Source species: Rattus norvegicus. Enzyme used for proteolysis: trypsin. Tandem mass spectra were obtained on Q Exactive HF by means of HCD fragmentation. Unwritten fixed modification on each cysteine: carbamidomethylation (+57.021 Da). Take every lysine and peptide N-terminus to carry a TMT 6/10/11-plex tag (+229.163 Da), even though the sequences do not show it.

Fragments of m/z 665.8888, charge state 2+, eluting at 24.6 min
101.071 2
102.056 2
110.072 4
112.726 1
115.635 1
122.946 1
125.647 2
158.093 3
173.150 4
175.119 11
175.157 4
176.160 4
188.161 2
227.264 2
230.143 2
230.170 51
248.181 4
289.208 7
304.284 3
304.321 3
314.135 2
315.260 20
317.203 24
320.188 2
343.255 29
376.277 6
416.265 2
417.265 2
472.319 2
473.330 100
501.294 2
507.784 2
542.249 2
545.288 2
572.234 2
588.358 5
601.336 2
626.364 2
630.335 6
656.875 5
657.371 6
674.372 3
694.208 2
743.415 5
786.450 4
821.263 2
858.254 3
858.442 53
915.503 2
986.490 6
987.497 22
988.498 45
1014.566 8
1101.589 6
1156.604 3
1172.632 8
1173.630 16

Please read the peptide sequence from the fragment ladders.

Precursor (2+) at m/z 665.8888: neutral mass 1329.763 Da.

Stepping through the y ions from the C-terminus, beginning from water plus a proton (19.018):
y1 376.277: +357.259 = K(+229.16)
y2 473.330: +97.053 = P
y3 588.358: +115.028 = D
y ion 1014.566: +426.208 = an open gap
From the last y ion to the whole peptide (MH+): 316.20 = S with the terminal +229.16

b ladder, starting at 1.007 for a proton, read from the N-terminus:
b1 317.203: +316.196 = S with the terminal +229.16
b ion 630.335: +313.132 = an open gap
b ion 743.415: +113.080 = L/I
b ion 858.442: +115.027 = D
Subtracting water and the last b ion from MH+: 454.32 = possibly K(+229.16) + P

From these steps alone: S{313.132}LDPK. Leu and Ile weigh the same, so both are written L.

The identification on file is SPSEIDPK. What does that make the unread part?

PSE weighs 313.127, for the gap of 313.132.
The peptide's calculated mass is 1329.755 Da.

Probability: 98%
Fragment annotation:
* 102.056 = Imm-E
* 230.170 = cleaved tag
* 289.208 = a1+
* 314.135 = internal-PSE
* 317.203 = b1+
* 376.277 = y1+
* 473.330 = y2+
* 507.784 = y7++
* 542.249 = internal-PSEID
* 588.358 = y3+
* 630.335 = b4+
* 656.875 = p-H2O++
* 657.371 = p-NH3++
* 743.415 = b5+
* 858.442 = b6+
* 1014.566 = y7+